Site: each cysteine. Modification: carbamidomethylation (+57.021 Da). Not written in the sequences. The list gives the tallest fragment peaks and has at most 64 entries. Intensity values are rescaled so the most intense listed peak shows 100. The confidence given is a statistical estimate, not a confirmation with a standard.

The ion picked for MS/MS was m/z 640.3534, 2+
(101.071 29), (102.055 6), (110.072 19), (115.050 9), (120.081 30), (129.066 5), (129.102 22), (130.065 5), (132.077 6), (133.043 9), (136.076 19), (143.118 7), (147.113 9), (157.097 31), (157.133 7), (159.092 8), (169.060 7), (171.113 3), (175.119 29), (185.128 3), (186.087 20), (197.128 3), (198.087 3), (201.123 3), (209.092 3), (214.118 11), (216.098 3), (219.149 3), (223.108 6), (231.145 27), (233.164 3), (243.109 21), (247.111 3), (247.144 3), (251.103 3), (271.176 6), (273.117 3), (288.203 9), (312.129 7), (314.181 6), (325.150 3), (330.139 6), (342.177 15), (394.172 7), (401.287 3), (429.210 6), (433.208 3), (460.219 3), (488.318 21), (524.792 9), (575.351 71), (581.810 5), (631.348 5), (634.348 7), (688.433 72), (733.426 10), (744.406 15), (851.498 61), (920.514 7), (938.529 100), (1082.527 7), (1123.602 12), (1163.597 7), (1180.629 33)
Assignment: VGGQSYLSSILR [99%]
Modified residues: none; Intensity explained: 75%; Precursor neutral mass: 1278.692 Da; Order not shown by the fragments: none
Fragment ions:
(101.071 29) Q immonium, (102.055 6) unassigned, (110.072 19) unassigned, (115.050 9) internal GG, (120.081 30) unassigned, (129.066 5) unassigned, (129.102 22) a2, (130.065 5) unassigned, (132.077 6) unassigned, (133.043 9) unassigned, (136.076 19) Y immonium, (143.118 7) unassigned, (147.113 9) unassigned, (157.097 31) b2, (157.133 7) unassigned, (159.092 8) unassigned, (169.060 7) unassigned, (171.113 3) unassigned, (175.119 29) y1, (185.128 3) unassigned, (186.087 20) internal GQ, (197.128 3) unassigned, (198.087 3) internal QS-H2O, (201.123 3) internal LS, (209.092 3) unassigned, (214.118 11) b3, (216.098 3) internal QS, (219.149 3) unassigned, (223.108 6) internal SY-CO, (231.145 27) unassigned, (233.164 3) unassigned, (243.109 21) internal GGQ, (247.111 3) unassigned, (247.144 3) unassigned, (251.103 3) internal SY, (271.176 6) y2-NH3, (273.117 3) internal GQS, (288.203 9) y2, (312.129 7) unassigned, (314.181 6) a4, (325.150 3) b4-NH3, (330.139 6) internal GGQS, (342.177 15) b4, (394.172 7) unassigned, (401.287 3) y3, (429.210 6) b5, (433.208 3) unassigned, (460.219 3) unassigned, (488.318 21) y4, (524.792 9) y9-H2O^2, (575.351 71) y5, (581.810 5) y11-H2O^2, (631.348 5) precursor-H2O^2, (634.348 7) unassigned, (688.433 72) y6, (733.426 10) unassigned, (744.406 15) unassigned, (851.498 61) y7, (920.514 7) y8-H2O, (938.529 100) y8, (1082.527 7) unassigned, (1123.602 12) y10, (1163.597 7) y11-NH3, (1180.629 33) y11

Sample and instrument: The origin of the sample is Homo sapiens. Recorded for this sample: run type: fraction series; strain: Hep3B; material: cells; health: hepatocellular carcinoma; method: Q Exactive, data-dependent LC-MS/MS; fraction: fraction 14. Fragmentation = HCD.